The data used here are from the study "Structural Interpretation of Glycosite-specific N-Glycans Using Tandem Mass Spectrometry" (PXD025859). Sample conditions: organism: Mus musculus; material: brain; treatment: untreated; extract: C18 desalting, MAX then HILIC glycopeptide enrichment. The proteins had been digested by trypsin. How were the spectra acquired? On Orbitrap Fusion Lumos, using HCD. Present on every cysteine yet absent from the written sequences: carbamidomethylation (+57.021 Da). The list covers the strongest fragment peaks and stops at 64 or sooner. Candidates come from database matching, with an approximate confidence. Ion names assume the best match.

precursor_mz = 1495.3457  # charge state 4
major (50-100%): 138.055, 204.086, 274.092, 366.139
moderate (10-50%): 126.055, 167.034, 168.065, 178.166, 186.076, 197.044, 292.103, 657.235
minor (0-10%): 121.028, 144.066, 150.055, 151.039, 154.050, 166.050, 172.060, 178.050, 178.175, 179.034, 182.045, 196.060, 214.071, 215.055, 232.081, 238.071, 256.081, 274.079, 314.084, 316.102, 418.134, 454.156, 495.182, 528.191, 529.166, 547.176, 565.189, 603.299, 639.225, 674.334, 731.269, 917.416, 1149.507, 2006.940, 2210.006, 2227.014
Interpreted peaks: [(603.299, "y5"), (674.334, "y6 +A"), (917.416, "y8 +NE"), (1149.507, "y10 +TM"), (138.055, "HexNAc fragment"), (144.066, "HexNAc fragment"), (168.065, "HexNAc-2H2O"), (186.076, "HexNAc-H2O"), (204.086, "HexNAc"), (274.092, "NeuAc-H2O"), (292.103, "NeuAc"), (366.139, "HexHexNAc"), (528.191, "Hex2HexNAc"), (657.235, "HexHexNAcNeuAc"), (2006.940, "Y0"), (2210.006, "Y1")]
Possible identities: {"AVISMLNETMNEAPEETK carrying about 3971 Da of N-glycan of unsettled composition": "good, 90%"}